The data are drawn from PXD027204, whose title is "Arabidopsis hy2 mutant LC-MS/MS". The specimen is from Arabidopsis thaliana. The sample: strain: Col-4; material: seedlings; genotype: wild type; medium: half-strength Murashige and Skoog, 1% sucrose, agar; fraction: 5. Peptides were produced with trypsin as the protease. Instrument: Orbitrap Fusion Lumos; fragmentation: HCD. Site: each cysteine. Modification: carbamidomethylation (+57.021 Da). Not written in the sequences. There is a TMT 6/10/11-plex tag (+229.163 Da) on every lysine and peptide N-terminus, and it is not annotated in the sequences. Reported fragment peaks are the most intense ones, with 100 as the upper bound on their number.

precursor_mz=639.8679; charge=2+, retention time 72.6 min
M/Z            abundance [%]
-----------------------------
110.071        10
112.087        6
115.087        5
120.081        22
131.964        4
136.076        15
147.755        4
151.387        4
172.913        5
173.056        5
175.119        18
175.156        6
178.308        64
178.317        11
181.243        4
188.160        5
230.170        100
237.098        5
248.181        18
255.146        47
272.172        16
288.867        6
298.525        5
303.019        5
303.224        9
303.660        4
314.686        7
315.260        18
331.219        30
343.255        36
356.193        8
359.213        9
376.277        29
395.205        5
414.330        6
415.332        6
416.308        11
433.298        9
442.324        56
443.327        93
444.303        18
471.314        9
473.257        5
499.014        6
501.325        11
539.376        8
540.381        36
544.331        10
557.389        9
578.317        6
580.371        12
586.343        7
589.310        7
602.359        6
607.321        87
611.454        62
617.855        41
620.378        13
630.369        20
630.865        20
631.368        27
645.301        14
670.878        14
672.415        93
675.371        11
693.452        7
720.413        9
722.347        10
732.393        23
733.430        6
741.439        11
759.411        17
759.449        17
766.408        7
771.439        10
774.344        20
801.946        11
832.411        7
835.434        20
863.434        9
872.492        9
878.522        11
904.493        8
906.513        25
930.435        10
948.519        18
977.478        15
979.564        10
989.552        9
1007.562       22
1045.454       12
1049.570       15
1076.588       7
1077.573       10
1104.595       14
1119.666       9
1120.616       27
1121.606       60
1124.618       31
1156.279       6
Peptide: TIIDSFTPR
Estimated probability: 99%
Calculated monoisotopic mass: 1277.7182 Da; Share of listed intensity explained: 38%; Bonds covered: 8 of 8; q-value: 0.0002; Precursor neutral mass: 1277.721 Da; Residues whose order the peaks leave open: none
Fragment assignments: 112.087 -> R-NH3 immonium, 120.081 -> F immonium, 175.119 -> y_1, 230.170 -> intact tag, 255.146 -> y_2-NH3, 272.172 -> y_2, 303.224 -> a_1, 331.219 -> b_1, 356.193 -> y_3-NH3, 416.308 -> a_2, 444.303 -> b_2, 539.376 -> b_3-H2O, 557.389 -> b_3, 589.310 -> y_5-H2O, 607.321 -> y_5, 630.865 -> prec-H2O²⁺, 631.368 -> prec-H2O²⁺+i, 672.415 -> b_4, 722.347 -> y_6, 741.439 -> b_5-H2O, 759.449 -> b_5, 835.434 -> y_7, 878.522 -> a_6, 906.513 -> b_6, 948.519 -> y_8, 979.564 -> a_7, 989.552 -> b_7-H2O, 1007.562 -> b_7